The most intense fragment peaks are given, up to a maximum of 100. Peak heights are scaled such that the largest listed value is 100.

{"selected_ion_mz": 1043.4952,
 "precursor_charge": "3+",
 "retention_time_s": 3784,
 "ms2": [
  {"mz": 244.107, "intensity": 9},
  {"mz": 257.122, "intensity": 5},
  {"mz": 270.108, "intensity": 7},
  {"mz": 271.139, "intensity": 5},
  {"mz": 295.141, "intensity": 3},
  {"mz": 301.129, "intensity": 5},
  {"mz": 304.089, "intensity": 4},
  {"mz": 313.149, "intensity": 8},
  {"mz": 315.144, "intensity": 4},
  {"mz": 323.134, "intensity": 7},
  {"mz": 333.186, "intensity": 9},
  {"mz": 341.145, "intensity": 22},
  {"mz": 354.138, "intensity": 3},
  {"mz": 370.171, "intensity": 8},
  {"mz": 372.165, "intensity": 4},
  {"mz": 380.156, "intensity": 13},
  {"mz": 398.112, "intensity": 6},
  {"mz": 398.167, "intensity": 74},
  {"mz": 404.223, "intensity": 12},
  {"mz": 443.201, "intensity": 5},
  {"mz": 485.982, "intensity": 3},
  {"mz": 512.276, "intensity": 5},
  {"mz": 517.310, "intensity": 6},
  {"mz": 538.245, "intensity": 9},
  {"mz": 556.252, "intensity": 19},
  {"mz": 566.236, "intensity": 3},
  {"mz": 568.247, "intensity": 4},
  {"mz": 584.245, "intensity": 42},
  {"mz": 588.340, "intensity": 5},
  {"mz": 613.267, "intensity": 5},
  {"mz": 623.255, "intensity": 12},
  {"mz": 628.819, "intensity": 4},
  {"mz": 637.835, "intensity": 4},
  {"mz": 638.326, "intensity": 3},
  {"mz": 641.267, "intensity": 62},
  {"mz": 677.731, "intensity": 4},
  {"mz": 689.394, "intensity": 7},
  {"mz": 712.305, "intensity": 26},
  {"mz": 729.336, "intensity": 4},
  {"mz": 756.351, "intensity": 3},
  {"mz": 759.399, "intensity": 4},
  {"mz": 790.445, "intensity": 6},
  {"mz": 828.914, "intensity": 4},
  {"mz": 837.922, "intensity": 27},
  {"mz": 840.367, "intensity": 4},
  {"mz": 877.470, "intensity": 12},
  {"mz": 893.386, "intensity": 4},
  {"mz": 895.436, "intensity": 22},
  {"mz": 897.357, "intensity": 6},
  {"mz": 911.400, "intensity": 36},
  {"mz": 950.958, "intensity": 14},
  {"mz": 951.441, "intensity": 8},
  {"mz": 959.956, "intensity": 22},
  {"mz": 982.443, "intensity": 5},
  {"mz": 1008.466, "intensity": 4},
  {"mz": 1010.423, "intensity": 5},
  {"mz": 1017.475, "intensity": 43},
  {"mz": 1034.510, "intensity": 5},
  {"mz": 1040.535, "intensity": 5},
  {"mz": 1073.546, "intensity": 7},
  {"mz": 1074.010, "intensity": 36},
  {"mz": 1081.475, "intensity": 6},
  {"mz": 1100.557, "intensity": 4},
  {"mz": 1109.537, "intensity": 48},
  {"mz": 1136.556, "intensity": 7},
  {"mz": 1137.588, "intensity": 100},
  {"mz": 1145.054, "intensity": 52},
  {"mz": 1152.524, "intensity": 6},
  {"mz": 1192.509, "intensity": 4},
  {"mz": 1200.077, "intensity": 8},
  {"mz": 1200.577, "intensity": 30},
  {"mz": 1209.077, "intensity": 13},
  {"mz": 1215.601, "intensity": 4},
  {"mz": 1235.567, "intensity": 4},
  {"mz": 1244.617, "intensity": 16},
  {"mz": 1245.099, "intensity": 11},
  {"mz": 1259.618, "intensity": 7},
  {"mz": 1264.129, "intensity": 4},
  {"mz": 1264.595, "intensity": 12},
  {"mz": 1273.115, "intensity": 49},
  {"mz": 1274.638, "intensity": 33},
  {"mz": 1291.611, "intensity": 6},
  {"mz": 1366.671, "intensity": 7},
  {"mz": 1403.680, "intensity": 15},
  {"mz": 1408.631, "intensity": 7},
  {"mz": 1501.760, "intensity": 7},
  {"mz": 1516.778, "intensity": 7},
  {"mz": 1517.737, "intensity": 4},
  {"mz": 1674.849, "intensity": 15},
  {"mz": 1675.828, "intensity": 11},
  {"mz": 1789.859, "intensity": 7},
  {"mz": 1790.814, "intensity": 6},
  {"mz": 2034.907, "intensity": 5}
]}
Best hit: EGTAGWGAQAAIDEN[Ammonia-loss]GTLEHPYSTTAIAGTR (moderate)
Ion assignments: 333.186 -> y3; 404.223 -> y4; 517.310 -> y5; 588.340 -> y6; 689.394 -> y7; 790.445 -> y8; 877.470 -> y9; 1040.535 -> y10; 1137.588 -> y11; 1274.638 -> y12; 637.835 -> y12++; 1403.680 -> y13; 1516.778 -> y14; 1674.849 -> y16; 837.922 -> y16++; 950.958 -> y18++; 1008.466 -> y19++; 1200.077 -> y23++; 1264.129 -> y25++; 628.819 -> y12-H2O++; 828.914 -> y16-H2O++; 270.108 -> b3-H2O; 341.145 -> b4-H2O; 398.167 -> b5-H2O; 584.245 -> b6-H2O; 641.267 -> b7-H2O; 712.305 -> b8-H2O; 840.367 -> b9-H2O; 911.400 -> b10-H2O; 982.443 -> b11-H2O; 244.107 -> int(GW); 257.122 -> int(GAQ); 271.139 -> int(AQA); 301.129 -> int(GWG); 315.144 -> int(AGW); 372.165 -> int(AGWG); 443.201 -> int(WGAQ)

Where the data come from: The origin of the sample is Maribacter sp. MAR_2009_72. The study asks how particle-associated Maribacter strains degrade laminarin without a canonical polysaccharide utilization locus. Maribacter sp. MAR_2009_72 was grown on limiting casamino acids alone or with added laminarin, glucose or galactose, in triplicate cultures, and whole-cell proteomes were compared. Conditions of this sample: strain: MAR_2009_72 (DSM 29384); material: cells; medium: HaHa_100V with 0.3 g/L casamino acids; treatment: galactose; dose: 2 g/L; time: harvest at OD600 0.25. The protease here was trypsin. Mass spectrometer: Q Exactive HF. Fragmentation method: HCD.